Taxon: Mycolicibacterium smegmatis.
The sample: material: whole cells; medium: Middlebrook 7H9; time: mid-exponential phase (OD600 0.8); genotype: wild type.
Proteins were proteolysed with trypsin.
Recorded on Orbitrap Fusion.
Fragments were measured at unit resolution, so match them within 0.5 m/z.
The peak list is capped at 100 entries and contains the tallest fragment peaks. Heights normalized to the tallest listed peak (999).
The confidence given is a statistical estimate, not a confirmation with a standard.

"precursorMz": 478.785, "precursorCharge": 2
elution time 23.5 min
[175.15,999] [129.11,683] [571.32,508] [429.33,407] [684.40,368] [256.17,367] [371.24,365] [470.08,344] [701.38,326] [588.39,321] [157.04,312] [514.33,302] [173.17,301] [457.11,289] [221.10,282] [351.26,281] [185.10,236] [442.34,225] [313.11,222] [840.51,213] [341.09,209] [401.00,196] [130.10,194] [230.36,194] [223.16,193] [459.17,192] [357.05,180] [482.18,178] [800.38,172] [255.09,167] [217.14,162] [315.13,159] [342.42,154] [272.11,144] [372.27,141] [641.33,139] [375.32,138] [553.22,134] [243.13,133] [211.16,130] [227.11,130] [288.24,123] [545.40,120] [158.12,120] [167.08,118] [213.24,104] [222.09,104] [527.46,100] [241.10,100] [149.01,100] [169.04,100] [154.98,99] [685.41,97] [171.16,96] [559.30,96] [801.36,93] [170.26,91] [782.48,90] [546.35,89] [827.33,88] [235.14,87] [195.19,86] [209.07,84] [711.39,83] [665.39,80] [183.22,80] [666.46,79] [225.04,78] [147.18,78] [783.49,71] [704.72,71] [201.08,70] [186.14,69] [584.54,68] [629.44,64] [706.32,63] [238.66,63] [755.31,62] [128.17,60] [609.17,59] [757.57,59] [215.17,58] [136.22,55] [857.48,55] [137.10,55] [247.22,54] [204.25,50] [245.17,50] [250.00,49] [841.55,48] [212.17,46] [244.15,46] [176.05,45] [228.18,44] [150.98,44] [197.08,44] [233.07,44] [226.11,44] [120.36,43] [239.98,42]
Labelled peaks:
175.15 → y1 +R
459.17 → y4 +AGR
230.36 → y4^2
588.39 → y5 +E
701.38 → y6 +L
800.38 → y7 +V
857.48 → y8 +G
429.33 → y8^2
157.04 → b2 +VG
256.17 → b3 +V
782.48 → b8
371.24 → y3-NH3
571.32 → y5-NH3
684.40 → y6-NH3
840.51 → y8-NH3
129.11 → a2
351.26 → b4-H2O or y6^2
470.08 → precursor-H2O^2
685.41 → y6-NH3 M+1
801.36 → y7 M+1
841.55 → y8-NH3 M+1
Top hit: VGVLEAGRR
ID confidence: 99%
Other possibilities: nothing close
Mods: none
Explained intensity: 42%
Protein match: Cholesterol oxidase (MSMEG_1604, A0QSU5)
Protein's organism: Mycolicibacterium smegmatis